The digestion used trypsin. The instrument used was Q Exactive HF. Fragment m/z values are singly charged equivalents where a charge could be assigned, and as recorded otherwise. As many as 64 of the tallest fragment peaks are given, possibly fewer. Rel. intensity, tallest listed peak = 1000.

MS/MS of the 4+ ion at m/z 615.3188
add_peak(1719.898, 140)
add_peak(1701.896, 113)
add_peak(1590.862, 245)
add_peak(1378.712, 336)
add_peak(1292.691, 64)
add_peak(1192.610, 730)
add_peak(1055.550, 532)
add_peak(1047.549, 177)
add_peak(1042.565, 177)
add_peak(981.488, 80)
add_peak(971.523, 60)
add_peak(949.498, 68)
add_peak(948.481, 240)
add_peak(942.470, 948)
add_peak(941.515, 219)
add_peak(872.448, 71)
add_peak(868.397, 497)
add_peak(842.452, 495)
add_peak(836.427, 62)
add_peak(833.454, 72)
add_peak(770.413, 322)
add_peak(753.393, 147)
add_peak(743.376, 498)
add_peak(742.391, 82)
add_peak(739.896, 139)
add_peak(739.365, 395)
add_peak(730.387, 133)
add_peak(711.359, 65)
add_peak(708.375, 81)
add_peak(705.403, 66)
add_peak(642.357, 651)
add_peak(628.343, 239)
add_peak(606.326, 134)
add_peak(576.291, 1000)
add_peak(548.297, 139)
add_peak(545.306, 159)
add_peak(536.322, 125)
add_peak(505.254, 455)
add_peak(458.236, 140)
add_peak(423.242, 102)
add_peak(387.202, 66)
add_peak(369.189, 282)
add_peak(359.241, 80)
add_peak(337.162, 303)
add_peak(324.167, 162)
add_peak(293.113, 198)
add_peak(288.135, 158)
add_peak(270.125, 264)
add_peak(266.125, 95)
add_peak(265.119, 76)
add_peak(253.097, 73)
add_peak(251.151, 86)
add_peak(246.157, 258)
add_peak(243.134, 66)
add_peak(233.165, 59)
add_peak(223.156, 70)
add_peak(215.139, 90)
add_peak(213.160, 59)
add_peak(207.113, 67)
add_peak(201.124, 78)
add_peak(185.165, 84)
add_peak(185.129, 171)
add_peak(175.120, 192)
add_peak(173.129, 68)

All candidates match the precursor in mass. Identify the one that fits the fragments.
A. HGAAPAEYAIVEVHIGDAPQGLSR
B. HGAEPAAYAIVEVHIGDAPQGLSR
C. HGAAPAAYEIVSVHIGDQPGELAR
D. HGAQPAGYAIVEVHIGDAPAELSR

HGAAPAAYEIVSVHIGDQPGELAR, candidate C. Matched b and y fragment ions: 8 for A, 6 for B, 18 for C and 4 for D.

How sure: 0.99
Annotation: 576.29: b(7)+ | 942.47: y(9)+ | 1192.61: y(11)+ | 642.36: y(6)+ | 1055.55: y(10)+ | 868.40: b(9)+ | 505.25: b(6)+ | 1378.71: y(13)+ | 770.41: y(7)+ | 337.16: b(4)+ | 246.16: y(2)+ | 1590.86: y(15)+ | 948.48: b(19)-H2O++ | 293.11: int YE | 175.12: y(1)+ | 185.13: int LA | 324.17: int SVH | 545.31: y(5)+ | 753.39: y(7)-NH3+ | 1719.90: y(16)+ | 548.30: a(7)+ | 730.39: y(14)-H2O++ | 1701.90: y(16)-H2O+ | 266.13: b(3)+ | 215.14: int EI-CO | 251.15: int HI | 185.17: int IV-CO | 359.24: y(3)+ | 981.49: b(10)+ | 265.12: int YE-CO | 223.16: int HI-CO | 243.13: int EI | 213.16: int IV